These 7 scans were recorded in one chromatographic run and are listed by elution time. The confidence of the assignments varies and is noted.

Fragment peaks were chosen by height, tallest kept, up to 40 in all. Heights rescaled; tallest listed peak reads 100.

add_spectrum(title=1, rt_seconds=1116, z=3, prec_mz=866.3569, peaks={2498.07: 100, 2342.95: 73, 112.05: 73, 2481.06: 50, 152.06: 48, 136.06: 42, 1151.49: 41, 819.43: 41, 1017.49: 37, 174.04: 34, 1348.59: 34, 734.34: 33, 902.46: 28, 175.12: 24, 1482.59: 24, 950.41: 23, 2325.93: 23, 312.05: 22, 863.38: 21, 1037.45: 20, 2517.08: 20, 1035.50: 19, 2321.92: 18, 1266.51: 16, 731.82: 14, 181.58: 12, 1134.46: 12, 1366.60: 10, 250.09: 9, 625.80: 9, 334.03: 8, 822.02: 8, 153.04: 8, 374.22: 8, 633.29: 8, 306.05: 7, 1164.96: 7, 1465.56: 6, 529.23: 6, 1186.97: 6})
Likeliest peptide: [TMTpro]-RENDT[Phospho]DSEDNSSETSNQER
Estimated confidence: 60%
Also possible: [TMTpro]-RENDTDS[Phospho]EDNSSETSNQER (40%)
The fragments leave the site open.
Fragment annotation (first sequence): y1 at 175.12 | y4-NH3 at 529.23 | y5 at 633.29 | b10-H3PO4²⁺ at 731.82 | y6 at 734.34 | b4 at 819.43 | y7 at 863.38 | b5-H3PO4 at 902.46 | y8 at 950.41 | b6-H3PO4 at 1017.49 | y9 at 1037.45 | y10-NH3 at 1134.46 | y10 at 1151.49 | y11 at 1266.51 | b9-H3PO4 at 1348.59 | y13-NH3 at 1465.56 | y13 at 1482.59

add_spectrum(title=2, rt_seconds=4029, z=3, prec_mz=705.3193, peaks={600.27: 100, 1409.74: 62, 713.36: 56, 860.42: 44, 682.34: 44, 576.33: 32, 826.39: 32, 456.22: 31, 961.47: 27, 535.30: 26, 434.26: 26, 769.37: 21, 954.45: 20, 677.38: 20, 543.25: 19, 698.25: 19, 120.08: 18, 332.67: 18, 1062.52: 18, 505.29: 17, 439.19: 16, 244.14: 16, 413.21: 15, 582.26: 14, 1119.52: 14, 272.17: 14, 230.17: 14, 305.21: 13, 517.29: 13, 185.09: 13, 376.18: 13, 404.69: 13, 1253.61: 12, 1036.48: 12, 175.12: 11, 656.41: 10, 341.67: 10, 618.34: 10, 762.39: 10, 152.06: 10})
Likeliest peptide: [TMTpro]-ETM[Oxidation]SGQTTFLGSPDS[Phospho]R
Estimated confidence: 98%
Fragment annotation: F immonium at 120.08 | y1 at 175.12 | int SP at 185.09 | y2-H3PO4 at 244.14 | tag ion at 305.21 | b1 at 434.26 | y4-H3PO4 at 456.22 | b2-H2O at 517.29 | b2 at 535.30 | y5-H3PO4 at 543.25 | y6-H3PO4 at 600.27 | b3-CH4SO at 618.34 | b3 at 682.34 | y6 at 698.25 | y7-H3PO4 at 713.36 | b5-CH4SO at 762.39 | b4 at 769.37 | b5 at 826.39 | y8-H3PO4 at 860.42 | b6 at 954.45 | y9-H3PO4 at 961.47 | y10-H3PO4 at 1062.52

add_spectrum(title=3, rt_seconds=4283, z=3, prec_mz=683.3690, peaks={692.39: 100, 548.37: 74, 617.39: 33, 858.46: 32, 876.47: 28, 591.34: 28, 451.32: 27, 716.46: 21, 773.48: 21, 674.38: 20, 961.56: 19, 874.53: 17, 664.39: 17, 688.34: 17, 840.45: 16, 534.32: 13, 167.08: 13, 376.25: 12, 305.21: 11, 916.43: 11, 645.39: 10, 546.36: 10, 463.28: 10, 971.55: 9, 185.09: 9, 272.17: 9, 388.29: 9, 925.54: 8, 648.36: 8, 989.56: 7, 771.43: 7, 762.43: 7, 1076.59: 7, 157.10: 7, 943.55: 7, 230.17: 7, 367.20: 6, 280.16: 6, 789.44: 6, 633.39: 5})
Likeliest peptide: [TMTpro]-ASAGTPSLSTGVS[Phospho]PK[TMTpro]
Estimated confidence: 99%
Fragment annotation: int GV at 157.10 | int PS-H2O at 167.08 | int PS at 185.09 | tag ion at 305.21 | b1 at 376.25 | y1 at 451.32 | b2 at 463.28 | b3 at 534.32 | y2 at 548.37 | b4 at 591.34 | y3-H3PO4 at 617.39 | a5 at 664.39 | b5-H2O at 674.38 | b5 at 692.39 | y4-H3PO4 at 716.46 | b6-H2O at 771.43 | y5-H3PO4 at 773.48 | b6 at 789.44 | b7-H2O at 858.46 | y6-H3PO4 at 874.53 | b7 at 876.47 | y7-H3PO4 at 961.56 | b8-H2O at 971.55 | b8 at 989.56 | b9 at 1076.59

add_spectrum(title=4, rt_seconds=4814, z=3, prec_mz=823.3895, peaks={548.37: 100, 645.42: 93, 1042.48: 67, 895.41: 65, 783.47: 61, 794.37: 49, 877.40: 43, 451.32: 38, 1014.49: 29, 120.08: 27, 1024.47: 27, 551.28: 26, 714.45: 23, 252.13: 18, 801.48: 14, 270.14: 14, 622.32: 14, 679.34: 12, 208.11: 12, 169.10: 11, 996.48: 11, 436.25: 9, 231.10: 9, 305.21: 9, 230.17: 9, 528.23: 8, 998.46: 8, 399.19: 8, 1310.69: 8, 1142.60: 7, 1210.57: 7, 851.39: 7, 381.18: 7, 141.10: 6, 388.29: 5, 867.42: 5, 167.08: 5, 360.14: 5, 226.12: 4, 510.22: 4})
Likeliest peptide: [TMTpro]-MDAGDTFPATEESS[Phospho]PPK[TMTpro]
Estimated confidence: 95%
Fragment annotation: F immonium at 120.08 | int PA-CO at 141.10 | int PA at 169.10 | int TE at 231.10 | int PAT-H2O at 252.13 | int PAT at 270.14 | tag ion at 305.21 | int TEE at 360.14 | int PATE at 399.19 | b1 at 436.25 | y1 at 451.32 | int PATEE at 528.23 | y2 at 548.37 | b2 at 551.28 | b3 at 622.32 | y3 at 645.42 | b4 at 679.34 | y4-H3PO4 at 714.45 | b5 at 794.37 | y5-H3PO4 at 801.48 | a6 at 867.42 | b6-H2O at 877.40 | b6 at 895.41 | a7 at 1014.49 | b7-H2O at 1024.47 | b7 at 1042.48 | b9 at 1210.57

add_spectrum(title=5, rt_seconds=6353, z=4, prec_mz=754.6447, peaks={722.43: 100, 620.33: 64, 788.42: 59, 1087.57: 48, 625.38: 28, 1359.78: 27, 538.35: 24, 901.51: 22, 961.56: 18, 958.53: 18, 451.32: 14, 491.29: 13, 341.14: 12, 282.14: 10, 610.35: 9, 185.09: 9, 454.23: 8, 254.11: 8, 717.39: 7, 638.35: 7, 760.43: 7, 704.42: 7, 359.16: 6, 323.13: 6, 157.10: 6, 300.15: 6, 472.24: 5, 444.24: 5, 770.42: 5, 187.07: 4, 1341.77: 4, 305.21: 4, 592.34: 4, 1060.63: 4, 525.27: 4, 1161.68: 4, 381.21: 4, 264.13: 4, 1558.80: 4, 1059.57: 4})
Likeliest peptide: [TMTpro]-WEPALGEPSSSIPTTVGS[Phospho]LPSSK[TMTpro]
Estimated confidence: 98%
Fragment annotation: int VG at 157.10 | int PS at 185.09 | int GE at 187.07 | int LGE-H2O at 282.14 | int LGE at 300.15 | tag ion at 305.21 | int PSSS at 359.16 | y1 at 451.32 | int PSSSI at 472.24 | b1 at 491.29 | y2 at 538.35 | a2 at 592.34 | b2 at 620.33 | y3 at 625.38 | y4-H2O at 704.42 | b3 at 717.39 | y4 at 722.43 | a4 at 760.43 | b4-H2O at 770.42 | b4 at 788.42 | b5 at 901.51 | b6 at 958.53 | y7-H3PO4 at 961.56 | a7 at 1059.57 | y8-H3PO4 at 1060.63 | b7 at 1087.57 | y9-H3PO4 at 1161.68 | y11-H3PO4 at 1359.78 | b12 at 1558.80

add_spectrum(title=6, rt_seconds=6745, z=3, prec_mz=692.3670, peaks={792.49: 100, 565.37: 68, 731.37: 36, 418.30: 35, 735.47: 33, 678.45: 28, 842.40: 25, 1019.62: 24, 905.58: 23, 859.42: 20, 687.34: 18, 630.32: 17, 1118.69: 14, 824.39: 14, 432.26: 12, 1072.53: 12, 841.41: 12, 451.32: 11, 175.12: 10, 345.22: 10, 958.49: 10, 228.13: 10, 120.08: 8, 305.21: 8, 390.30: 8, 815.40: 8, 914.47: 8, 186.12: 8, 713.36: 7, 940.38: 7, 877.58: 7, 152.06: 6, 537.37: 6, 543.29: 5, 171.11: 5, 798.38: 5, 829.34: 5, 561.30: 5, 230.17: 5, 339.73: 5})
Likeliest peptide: [TMTpro]-LFIGGLNVQTS[Phospho]ESGLR
Estimated confidence: 98%
Fragment annotation: F immonium at 120.08 | int IG at 171.11 | y1 at 175.12 | int LN at 228.13 | tag ion at 305.21 | y3 at 345.22 | a1 at 390.30 | b1 at 418.30 | y4 at 432.26 | a2 at 537.37 | y5-H2O at 543.29 | y5 at 561.30 | b2 at 565.37 | y6-H3PO4 at 630.32 | b3 at 678.45 | y7-H3PO4 at 731.37 | b4 at 735.47 | b5 at 792.49 | y7 at 829.34 | y8-H3PO4 at 859.42 | a6 at 877.58 | b6 at 905.58 | y8-NH3 at 940.38 | y9-H3PO4 at 958.49 | b7 at 1019.62 | y10-H3PO4 at 1072.53 | b8 at 1118.69

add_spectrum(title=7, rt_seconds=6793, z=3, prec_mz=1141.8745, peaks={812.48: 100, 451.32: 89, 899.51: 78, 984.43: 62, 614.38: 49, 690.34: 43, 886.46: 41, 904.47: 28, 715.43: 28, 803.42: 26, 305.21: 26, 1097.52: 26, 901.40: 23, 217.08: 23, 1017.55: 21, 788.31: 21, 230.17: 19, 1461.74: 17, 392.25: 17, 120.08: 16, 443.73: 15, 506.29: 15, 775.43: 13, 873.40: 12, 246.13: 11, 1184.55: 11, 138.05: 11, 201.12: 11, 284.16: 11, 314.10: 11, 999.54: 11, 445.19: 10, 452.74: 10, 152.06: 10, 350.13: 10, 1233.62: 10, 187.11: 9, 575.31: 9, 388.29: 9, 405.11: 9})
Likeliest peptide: [TMTpro]-SNS[Phospho]DITISELDVDSFDEC[Carbamidomethyl]ISPTYK[TMTpro]
Estimated confidence: 99%
Fragment annotation: F immonium at 120.08 | int IS at 201.12 | int SE at 217.08 | tag ion at 305.21 | int DSF at 350.13 | b1 at 392.25 | int DEC[Carbamidomethyl] at 405.11 | int SELD at 445.19 | y1 at 451.32 | b2 at 506.29 | b3-H3PO4 at 575.31 | y2 at 614.38 | b4-H3PO4 at 690.34 | y3 at 715.43 | b4 at 788.31 | b5-H3PO4 at 803.42 | y4 at 812.48 | a5 at 873.40 | y5 at 899.51 | b5 at 901.40 | b6-H3PO4 at 904.47 | b6-H2O at 984.43 | b7-H3PO4 at 1017.55 | b7-H2O at 1097.52 | b8-H2O at 1184.55 | b9-H3PO4 at 1233.62 | b11-H3PO4 at 1461.74

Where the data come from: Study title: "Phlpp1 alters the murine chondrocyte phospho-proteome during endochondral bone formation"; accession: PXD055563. Sampled organism(s): Mus musculus. Conditions of this sample: material: chondrocytes; extract: phosphopeptide enriched (Fe-NTA); fraction: 01. Proteins were cut into peptides with trypsin. The measurements were made on Orbitrap Fusion Lumos.